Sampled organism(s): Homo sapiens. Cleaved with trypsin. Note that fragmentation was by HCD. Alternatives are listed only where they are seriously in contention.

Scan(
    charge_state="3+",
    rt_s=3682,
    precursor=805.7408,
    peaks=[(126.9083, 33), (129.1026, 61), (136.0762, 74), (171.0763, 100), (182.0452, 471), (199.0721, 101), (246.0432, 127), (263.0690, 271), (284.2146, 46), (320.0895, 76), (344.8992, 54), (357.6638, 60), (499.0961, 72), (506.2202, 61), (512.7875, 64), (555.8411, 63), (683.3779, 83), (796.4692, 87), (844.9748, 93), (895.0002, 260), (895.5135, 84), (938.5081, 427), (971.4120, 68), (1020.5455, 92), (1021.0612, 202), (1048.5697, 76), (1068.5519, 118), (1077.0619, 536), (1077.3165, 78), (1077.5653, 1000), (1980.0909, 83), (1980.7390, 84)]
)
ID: DM[+15.9949]GGYSTTTDFIKSVIGHLQTK
P(correct): 0.90
Chemical formula: C105H167N27O36S; Monoisotopic mass: 2414.1788 Da; Precursor mass error: +9.0 ppm; Intensity explained: 63%; Source protein: Isocitrate dehydrogenase [NAD] subunit beta, mitochondrial (IDH3B, O43837); Protein positions: 362-383; Protein's organism: Homo sapiens; Precursor neutral mass: 2414.201 Da; Order taken from the database: D1-M2, G4-Y5, T7-I12, K13-V15, G17-K22
Annotation: 129.1026 [y1-H2O], 136.0762 [Y immonium], 199.0721 [b2-CH4SO], 263.0690 [b2], 320.0895 [b3], 555.8411 [y10++], 683.3779 [y6], 796.4692 [y7], 895.0002 [y16++], 938.5081 [y17++], 1048.5697 [y19++], 1068.5519 [y20-NH3++], 1077.0619 [y20++], 1077.5653 [y20++ iso1]